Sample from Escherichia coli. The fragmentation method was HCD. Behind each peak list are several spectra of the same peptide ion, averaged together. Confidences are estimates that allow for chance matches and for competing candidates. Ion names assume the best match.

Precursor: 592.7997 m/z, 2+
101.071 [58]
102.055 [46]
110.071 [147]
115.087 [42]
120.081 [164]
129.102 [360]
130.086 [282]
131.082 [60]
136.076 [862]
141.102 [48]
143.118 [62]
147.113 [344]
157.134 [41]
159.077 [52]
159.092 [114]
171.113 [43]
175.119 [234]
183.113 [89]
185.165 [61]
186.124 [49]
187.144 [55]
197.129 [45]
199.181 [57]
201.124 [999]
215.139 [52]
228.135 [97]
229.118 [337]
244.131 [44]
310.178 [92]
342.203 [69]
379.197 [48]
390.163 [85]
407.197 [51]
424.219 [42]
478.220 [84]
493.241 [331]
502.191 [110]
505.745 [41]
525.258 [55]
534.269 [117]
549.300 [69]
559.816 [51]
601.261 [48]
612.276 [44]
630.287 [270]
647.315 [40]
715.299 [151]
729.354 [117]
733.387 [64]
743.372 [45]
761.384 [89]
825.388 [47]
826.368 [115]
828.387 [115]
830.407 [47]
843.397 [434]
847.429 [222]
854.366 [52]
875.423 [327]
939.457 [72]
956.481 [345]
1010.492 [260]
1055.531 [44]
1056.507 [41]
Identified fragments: 136.08 [immonium Y], 197.13 [VP internal], 201.12 [a(2)], 228.14 [LN internal], 229.12 [b(2)], 342.20 [b(3)], 612.28 [y(5)-18], 630.29 [y(5)], 729.35 [y(6)], 825.39 [y(7)-18], 826.37 [y(7)-17], 843.40 [y(7)], 939.46 [y(8)-17], 956.48 [y(8)]
Call: DLLNVPSNYK + a sodium ion in place of a proton (+21.982 Da) (site open)
Assignment confidence: 90%